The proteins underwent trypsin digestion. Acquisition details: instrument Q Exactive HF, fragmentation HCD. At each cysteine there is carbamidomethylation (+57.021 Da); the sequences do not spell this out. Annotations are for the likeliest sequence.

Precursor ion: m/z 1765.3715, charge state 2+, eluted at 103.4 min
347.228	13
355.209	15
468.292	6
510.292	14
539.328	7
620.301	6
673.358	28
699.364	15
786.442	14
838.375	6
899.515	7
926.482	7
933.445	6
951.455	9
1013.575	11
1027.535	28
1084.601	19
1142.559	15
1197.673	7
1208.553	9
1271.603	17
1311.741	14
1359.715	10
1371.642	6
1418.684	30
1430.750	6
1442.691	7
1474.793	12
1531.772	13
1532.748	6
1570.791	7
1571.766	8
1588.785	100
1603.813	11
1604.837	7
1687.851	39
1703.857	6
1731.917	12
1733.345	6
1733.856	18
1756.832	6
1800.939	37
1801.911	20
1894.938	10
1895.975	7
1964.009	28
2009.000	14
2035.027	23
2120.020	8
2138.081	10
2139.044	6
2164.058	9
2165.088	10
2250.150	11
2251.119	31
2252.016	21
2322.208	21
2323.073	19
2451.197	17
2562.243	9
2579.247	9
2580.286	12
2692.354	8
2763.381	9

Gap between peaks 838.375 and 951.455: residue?
The residue mass of leucine or isoleucine (L/I) is 113.084, which matches the gap of 113.080.

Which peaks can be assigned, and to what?
y3+ at 355.209, y4+ at 468.292, y5+ at 539.328, y6+ at 699.364, y8+ at 926.482, y9+ at 1027.535, y10+ at 1142.559, y11+ at 1271.603, y12+ at 1418.684, y13+ at 1531.772, y14+ at 1588.785, y15+ at 1687.851, y16+ at 1800.939, y17+ at 1964.009, y18+ at 2035.027, y19+ at 2164.058, y20+ at 2251.119, y22+ at 2451.197, y23+ at 2579.247, y24+ at 2692.354, y25+ at 2763.381, b6+ at 620.301, b8+ at 838.375, b9+ at 951.455, b11+ at 1208.553, y14-H2O+ at 1570.791, y14-NH3+ at 1571.766, y23-NH3+ at 2562.243, b9-H2O+ at 933.445, prec-CH4SO++ at 1733.345, prec-NH3++ at 1756.832, prec-CH4SO++ isotope at 1733.856

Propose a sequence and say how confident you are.
FQSSAVM[Oxidation]ALQEASEAYLVGLFEDTNLCAIHAK
Posterior probability: 0.90
Not ruled out: none

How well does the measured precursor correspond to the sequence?
The deviation from the calculated m/z of 1765.3525 is +10.7 ppm.